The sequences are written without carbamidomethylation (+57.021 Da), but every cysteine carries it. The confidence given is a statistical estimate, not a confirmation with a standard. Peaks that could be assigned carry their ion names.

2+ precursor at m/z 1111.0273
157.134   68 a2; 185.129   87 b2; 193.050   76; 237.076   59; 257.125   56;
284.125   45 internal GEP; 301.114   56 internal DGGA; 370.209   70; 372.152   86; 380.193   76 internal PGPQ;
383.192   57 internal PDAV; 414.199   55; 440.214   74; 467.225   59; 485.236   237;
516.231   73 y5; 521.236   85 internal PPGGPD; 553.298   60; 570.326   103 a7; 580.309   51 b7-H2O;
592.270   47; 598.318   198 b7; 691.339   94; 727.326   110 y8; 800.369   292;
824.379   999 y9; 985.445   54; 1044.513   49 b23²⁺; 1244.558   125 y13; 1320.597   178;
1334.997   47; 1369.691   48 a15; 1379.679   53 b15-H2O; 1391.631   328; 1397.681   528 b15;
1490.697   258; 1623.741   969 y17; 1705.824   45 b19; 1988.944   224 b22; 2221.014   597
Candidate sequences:
  AILDGGAPGPQPHGEPPGGPDAVD (90%)
Monoisotopic mass: 2220.0447 Da; Error: -2.1 ppm; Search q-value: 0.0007; Source protein: Clathrin light chain A (CLTA, P09496); Residues: 53-76; Observed mass: 2220.040 Da; Order not fixed by the main ion series: A1-I2, L3-A7, P8-Q11, P12-E15, P17-G19, P20-A22

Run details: This one is from Homo sapiens. The sample: strain: Fibro-iPSC; material: cells; treatment: untreated; extract: MHC class I immunoprecipitation (W6/32). The workflow contained no protease digestion step. Acquisition was done on Q Exactive HF.